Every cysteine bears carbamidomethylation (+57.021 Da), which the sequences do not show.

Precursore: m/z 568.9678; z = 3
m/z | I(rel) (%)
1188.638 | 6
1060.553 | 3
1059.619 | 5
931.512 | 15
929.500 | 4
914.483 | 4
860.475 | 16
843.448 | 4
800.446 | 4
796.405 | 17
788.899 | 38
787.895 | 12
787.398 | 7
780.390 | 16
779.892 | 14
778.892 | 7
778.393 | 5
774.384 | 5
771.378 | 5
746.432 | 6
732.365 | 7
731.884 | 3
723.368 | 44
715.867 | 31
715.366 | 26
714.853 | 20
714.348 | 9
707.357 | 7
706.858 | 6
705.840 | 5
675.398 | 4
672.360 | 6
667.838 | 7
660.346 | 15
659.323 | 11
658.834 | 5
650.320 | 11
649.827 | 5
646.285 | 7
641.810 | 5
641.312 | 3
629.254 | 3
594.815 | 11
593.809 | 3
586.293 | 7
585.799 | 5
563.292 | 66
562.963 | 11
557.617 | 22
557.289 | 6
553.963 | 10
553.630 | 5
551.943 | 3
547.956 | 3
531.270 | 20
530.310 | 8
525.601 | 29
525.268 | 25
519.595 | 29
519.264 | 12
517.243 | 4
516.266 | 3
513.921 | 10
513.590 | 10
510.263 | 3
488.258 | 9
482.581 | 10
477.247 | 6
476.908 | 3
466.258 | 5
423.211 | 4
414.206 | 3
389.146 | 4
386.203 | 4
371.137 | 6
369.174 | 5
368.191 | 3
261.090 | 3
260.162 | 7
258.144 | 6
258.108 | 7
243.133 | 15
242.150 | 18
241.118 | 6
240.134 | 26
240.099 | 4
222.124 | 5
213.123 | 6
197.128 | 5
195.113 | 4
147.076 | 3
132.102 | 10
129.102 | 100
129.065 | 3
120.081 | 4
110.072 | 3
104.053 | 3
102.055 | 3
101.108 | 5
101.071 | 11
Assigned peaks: {"immonium Q": 101.071, "a1": 101.108, "immonium E": 102.055, "immonium M": 104.053, "y1": 132.102, "internal-EQ-18": 240.099, "b2-18": 240.134, "b2-17": 241.118, "y2-18": 242.150, "y2-17": 243.133, "internal-EQ": 258.108, "b2": 258.144, "y2": 260.162, "internal-ME": 261.090, "b3-18": 368.191, "b3-17": 369.174, "internal-EQM-18": 371.137, "b3": 386.203, "internal-EQM": 389.146, "b7-18^2": 414.206, "b7^2": 423.211, "y8^2": 466.258, "b4": 517.243, "y9^2": 530.310, "precursor-18^3": 562.963, "precursor-17^3": 563.292, "b10^2": 593.809, "b5-17": 629.254, "b5": 646.285, "b11-18^2": 650.320, "b11^2": 659.323, "y11^2": 660.346, "y5": 675.398, "b12-17^2": 714.853, "y12-18^2": 715.366, "y12-17^2": 715.867, "b12^2": 723.368, "y6": 746.432, "b6": 774.384, "b13-18^2": 778.393, "b13-17^2": 778.892, "y13-18^2": 779.892, "y13-17^2": 780.390, "b13^2": 787.398, "b13^2 M+1": 787.895, "y13^2": 788.899, "y7-17": 843.448, "y7": 860.475, "y8-17": 914.483, "y8": 931.512, "y9": 1059.619, "y10": 1188.638}
Assignment: KEQMEKANARMKQL
Confidence: 99%
Other contenders: nothing close
Modifications: none
Molecular formula: C70H125N23O22S2
Monoisotopic mass: 1703.8811 Da
Precursor error: +0.3 ppm
Explained intensity: 55%
Bond coverage: 13 of 13
Source protein: Myosin-10 (MYH10, P35580)
Location: 1869-1882
Neutral mass: 1703.882 Da
Order not fixed by the main ion series: none

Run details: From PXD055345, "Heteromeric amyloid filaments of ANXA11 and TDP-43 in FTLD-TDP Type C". The sample was obtained from Homo sapiens. Conditions of this sample: material: prefrontal cortex, sarkosyl-insoluble filament extract; clinical group: FTLD-TDP type C; extract: sarkosyl-insoluble, chymotrypsin digest; fraction: 2. Digest: chymotrypsin. Data were collected with HCD fragmentation on Q Exactive Plus.